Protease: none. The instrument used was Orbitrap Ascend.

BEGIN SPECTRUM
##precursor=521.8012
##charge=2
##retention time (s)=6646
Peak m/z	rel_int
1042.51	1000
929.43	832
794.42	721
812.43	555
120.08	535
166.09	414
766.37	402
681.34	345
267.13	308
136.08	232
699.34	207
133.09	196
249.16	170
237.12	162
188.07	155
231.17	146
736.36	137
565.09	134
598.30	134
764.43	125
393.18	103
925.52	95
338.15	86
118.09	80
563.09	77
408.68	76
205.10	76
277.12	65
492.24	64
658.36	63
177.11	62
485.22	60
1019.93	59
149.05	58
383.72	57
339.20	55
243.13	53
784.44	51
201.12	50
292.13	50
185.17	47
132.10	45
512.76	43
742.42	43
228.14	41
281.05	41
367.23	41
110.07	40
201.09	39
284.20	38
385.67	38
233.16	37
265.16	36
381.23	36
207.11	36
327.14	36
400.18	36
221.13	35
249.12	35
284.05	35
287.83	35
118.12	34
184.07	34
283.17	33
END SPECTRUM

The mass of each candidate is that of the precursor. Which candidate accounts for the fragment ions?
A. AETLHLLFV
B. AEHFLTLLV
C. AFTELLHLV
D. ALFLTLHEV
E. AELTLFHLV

It is B, AEHFLTLLV. Ion types: b and y; matched: 4 for A, 9 for B, 4 for C, 2 for D and 5 for E.

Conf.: firm
Fragment ions:
118.09: y1
231.17: y2
201.09: b2
338.15: b3
485.22: b4
598.30: b5
699.34: b6
812.43: b7
925.52: b8
681.34: b6-H2O
794.42: b7-H2O
784.44: a7
110.07: imm H
120.08: imm F